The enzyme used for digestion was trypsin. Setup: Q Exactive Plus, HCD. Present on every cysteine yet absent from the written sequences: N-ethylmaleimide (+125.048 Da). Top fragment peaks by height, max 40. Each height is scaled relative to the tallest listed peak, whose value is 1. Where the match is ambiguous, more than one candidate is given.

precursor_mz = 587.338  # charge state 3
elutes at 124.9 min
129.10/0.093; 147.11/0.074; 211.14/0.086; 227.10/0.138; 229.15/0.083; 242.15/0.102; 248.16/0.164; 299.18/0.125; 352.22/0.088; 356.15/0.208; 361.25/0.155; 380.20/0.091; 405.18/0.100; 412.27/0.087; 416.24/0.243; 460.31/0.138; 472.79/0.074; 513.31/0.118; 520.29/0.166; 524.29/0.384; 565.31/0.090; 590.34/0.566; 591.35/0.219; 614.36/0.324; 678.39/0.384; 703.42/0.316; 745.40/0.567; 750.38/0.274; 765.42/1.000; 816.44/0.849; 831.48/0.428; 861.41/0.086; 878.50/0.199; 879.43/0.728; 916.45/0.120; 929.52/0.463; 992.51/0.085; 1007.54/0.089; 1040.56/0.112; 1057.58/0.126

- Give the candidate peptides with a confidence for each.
  - NK[Label:13C(6)15N(2)]EPLIQIAMTTLGSK[Label:13C(6)15N(2)]	99%

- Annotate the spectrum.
  299.18	y3
412.27	y4
513.31	y5
614.36	y6
745.40	y7
816.44	y8
929.52	y9
1057.58	y10
380.20	b3
590.34	b5
703.42	b6
352.22	b6²⁺
831.48	b7
416.24	b7²⁺
472.79	b8²⁺
1040.56	y10-NH3
520.29	y10-H2O²⁺
565.31	b10-NH3²⁺
211.14	int PL
227.10	int EP
242.15	int IQ
405.18	int AMTT